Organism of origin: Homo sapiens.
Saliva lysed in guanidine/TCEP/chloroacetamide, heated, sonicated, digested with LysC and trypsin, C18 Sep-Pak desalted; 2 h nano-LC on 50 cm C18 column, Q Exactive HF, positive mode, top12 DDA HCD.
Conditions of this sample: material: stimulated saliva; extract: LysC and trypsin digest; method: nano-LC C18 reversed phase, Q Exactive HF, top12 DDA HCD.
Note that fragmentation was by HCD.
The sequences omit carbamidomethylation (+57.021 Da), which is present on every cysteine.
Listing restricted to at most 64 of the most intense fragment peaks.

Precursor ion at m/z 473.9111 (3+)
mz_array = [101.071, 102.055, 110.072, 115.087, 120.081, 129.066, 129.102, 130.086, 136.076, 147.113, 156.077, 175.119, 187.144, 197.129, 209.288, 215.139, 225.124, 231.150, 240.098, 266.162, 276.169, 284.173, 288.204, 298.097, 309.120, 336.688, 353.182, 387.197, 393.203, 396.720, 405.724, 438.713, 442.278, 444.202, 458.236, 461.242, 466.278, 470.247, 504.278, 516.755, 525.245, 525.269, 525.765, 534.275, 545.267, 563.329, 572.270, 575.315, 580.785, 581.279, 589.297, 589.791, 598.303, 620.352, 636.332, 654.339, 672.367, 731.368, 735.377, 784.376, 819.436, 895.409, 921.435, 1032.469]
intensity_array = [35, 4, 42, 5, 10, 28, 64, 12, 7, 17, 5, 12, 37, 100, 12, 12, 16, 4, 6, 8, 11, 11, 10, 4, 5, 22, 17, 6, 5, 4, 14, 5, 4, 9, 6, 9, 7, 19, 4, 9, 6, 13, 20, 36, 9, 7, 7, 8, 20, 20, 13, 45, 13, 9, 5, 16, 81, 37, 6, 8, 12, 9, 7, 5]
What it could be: {"[Gln->pyro-Glu]-QIQQERPLCHK": "high, 99%"}
Modified residues: cyclisation to pyroglutamate on the N-terminus
Molecular formula: C60H98N20O18S
Share of listed intensity explained: 52%
Cleavages seen: 8 of 10
Protein match: Repetin (RPTN, Q6XPR3)
Position in protein: 665-675
Protein's organism: Homo sapiens
Observed mass: 1418.711 Da
Stretches of unproven order: Q1-I2, P7-L8
Peak identities: 197.129 (a2) | 129.102 (y1-H2O) | 589.791 (y9-NH3(2+)) | 110.072 (imm(H)) | 534.275 (y8(2+)) | 101.071 (imm(Q)) | 525.765 (y8-NH3(2+)) | 470.247 (y7(2+)) | 353.182 (b3) | 147.113 (y1) | 225.124 (b2) | 654.339 (y5) | 405.724 (y6(2+)) | 589.297 (y9-H2O(2+)) | 598.303 (y9(2+)) | 525.269 (y8-H2O(2+)) | 130.086 (y1-NH3) | 284.173 (y2) | 461.242 (y7-H2O(2+)) | 444.202 (y3) | 266.162 (y2-H2O) | 102.055 (imm(E)) | 298.097 (internal CH)